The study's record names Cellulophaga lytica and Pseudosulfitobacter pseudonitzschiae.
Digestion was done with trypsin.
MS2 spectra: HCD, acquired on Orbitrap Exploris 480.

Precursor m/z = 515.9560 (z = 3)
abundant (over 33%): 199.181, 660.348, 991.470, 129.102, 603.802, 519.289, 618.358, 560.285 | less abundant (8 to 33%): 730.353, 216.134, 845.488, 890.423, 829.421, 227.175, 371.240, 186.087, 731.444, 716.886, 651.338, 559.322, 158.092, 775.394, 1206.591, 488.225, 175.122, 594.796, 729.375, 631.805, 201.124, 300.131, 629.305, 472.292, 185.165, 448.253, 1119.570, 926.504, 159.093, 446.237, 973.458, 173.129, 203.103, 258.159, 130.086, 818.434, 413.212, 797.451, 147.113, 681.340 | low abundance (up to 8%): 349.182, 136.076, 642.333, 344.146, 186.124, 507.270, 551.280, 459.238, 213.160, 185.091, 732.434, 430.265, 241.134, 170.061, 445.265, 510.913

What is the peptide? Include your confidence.
IIISKTDDTSTPVR, probability 99%

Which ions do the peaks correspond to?
158.092 y1-NH3
173.129 IS-CO internal
175.122 y1
186.124 y3++
199.181 a2
201.124 IS internal
216.134 SK internal
227.175 b2
371.240 y3
430.265 ISKT internal
472.292 y4
551.280 y10-H2O++
559.322 y5
560.285 y10++
594.796 y11-H2O++
603.802 y11++
651.338 y12-H2O++
660.348 y12++
716.886 y13++
775.394 y7
890.423 y8
973.458 y9-H2O
991.470 y9
1119.570 y10
1206.591 y11
Likely interfering peptide: NANLVAVSSR, charge 2, m/z 515.78; its peaks: b2 186.087, b3 300.131, y3 349.182, b4 413.212, y4 448.253, y5 519.289, y6 618.358, y7 731.444, y8 845.488